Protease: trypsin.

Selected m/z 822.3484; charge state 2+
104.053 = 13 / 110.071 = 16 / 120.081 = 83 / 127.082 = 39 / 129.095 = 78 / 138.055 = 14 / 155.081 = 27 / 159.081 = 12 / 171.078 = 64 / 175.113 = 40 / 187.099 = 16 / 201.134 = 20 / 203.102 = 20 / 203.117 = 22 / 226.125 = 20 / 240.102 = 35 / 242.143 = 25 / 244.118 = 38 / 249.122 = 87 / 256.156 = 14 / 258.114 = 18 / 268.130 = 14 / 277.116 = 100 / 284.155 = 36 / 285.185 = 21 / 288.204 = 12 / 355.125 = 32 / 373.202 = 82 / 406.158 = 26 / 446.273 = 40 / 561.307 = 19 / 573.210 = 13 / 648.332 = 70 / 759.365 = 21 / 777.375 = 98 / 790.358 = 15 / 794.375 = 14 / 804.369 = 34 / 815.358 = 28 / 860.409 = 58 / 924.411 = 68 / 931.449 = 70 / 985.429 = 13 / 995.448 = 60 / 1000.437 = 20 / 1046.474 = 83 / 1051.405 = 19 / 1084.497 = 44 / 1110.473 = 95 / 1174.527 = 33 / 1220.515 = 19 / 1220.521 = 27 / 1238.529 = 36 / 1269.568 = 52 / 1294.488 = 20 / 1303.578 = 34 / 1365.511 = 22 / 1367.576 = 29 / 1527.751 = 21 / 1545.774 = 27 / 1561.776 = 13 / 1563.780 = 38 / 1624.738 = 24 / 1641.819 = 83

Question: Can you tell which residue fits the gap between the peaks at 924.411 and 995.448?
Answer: It works out to 71.037, which fits alanine (A) (residue mass 71.037).

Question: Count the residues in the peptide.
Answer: 14 residues in total.

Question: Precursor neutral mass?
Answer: 1642.682 Da, calculated as (m/z − 1.00728) × 2.

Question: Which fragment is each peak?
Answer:
m/z 288.204: y2
m/z 446.273: y4
m/z 648.332: y6
m/z 777.375: y7
m/z 924.411: y8
m/z 995.448: y9
m/z 1110.473: y10
m/z 1238.529: y11
m/z 1367.576: y12
m/z 277.116: b2
m/z 406.158: b3
m/z 759.365: y7-H2O
m/z 860.409: y8-CH4SO
m/z 931.449: y9-CH4SO
m/z 1046.474: y10-CH4SO
m/z 1220.521: y11-H2O
m/z 1303.578: y12-CH4SO
m/z 249.122: a2
m/z 104.053: Imm-M
m/z 120.081: Imm-F

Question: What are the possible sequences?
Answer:
#1 FEEQDAM(ox)ESDSALR (high, 99%)

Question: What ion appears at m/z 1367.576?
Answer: The identity of the m/z 1367.576 peak is y12: the last 12 residues (EQDAMESDSALR), charge 1+.